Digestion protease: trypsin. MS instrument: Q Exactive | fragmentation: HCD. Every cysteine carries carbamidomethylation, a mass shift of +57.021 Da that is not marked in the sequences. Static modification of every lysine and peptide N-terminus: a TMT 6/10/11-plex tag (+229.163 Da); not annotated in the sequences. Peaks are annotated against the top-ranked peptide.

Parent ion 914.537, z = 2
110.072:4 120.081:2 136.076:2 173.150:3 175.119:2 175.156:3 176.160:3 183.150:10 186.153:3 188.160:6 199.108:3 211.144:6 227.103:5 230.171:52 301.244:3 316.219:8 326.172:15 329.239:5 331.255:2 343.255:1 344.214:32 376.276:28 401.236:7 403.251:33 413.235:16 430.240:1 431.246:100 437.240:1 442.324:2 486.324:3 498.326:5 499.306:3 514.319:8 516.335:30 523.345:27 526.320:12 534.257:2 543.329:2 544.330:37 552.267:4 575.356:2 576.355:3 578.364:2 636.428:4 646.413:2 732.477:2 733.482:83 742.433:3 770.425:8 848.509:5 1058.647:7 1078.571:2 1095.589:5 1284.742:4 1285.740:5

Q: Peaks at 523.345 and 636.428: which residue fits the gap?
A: Gap: 113.083 | Match: leucine or isoleucine (L/I) | Residue mass: 113.084

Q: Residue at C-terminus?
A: Lysine, i.e. K.

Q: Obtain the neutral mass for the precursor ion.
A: 1827.059 Da, the result of (m/z minus 1.00728) times 2.

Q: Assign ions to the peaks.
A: 376.276 is y1+, 523.345 is y2+, 636.428 is y3+, 733.482 is y4+, 848.509 is y5+, 1058.647 is y7+, 1284.742 is y9+, 344.214 is b1+, 431.246 is b2+, 544.330 is b3+, 770.425 is b5+, 1095.589 is b8+, 413.235 is b2-H2O+, 526.320 is b3-H2O+, 1078.571 is b8-NH3+, 316.219 is a1+, 403.251 is a2+, 516.335 is a3+, 742.433 is a5+, 183.150 is int(IP-CO), 199.108 is int(PE-CO), 211.144 is int(IP), 227.103 is int(PE), 326.172 is int(PID), 437.240 is int(IPEP), 552.267 is int(PEPID), 120.081 is F immonium, 230.171 is cleaved tag, 1285.740 is y9+ iso1

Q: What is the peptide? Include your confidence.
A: NSIPEPIDPLFK
Confidence: 0.99